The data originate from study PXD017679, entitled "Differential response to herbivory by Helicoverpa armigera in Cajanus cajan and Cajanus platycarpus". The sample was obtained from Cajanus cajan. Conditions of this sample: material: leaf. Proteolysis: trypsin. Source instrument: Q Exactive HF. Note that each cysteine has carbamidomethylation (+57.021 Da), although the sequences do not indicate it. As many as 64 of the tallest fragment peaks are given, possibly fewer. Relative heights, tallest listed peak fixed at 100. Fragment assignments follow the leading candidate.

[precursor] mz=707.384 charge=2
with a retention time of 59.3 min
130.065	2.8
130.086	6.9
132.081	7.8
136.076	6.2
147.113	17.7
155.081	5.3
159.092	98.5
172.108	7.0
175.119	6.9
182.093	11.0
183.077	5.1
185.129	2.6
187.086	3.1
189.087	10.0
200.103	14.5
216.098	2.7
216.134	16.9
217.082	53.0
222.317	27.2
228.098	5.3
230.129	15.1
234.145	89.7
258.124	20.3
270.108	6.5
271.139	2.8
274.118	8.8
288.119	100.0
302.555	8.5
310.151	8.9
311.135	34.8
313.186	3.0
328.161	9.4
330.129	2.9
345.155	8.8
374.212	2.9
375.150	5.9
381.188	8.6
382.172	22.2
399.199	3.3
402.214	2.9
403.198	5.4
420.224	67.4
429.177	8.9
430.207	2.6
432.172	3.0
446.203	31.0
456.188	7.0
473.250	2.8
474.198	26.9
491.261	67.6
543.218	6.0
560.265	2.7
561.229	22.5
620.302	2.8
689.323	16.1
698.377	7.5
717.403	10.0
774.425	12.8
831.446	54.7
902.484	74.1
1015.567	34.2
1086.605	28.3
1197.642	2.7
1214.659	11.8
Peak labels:
- y1, 175.119
- y3, 374.212
- y6, 717.403
- y7, 774.425
- y8, 831.446
- y9, 902.484
- y10, 1015.567
- y11, 1086.605
- y12, 1214.659
- b2, 200.103
- b3, 328.161
- b4, 399.199
- y12-NH3, 1197.642
- b2-H2O, 182.093
- b2-NH3, 183.077
- b3-H2O, 310.151
- b3-NH3, 311.135
- b4-H2O, 381.188
- b4-NH3, 382.172
- a2, 172.108
- p-H2O(2+), 698.377
- internal-AQA, 271.139
- internal-QAL, 313.186
Proposed sequence: QAQALAGGPFVQAR
Match confidence: 99%
Modifications: none
Elemental formula: C62H100N20O18
Monoisotopic mass: 1412.7524 Da
Backbone bonds with an ion: 9 of 13
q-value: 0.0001
Protein: SAM domain-containing protein (KK1_024372, A0A151SGD1)
Protein positions: 83-96
Precursor neutral mass: 1412.753 Da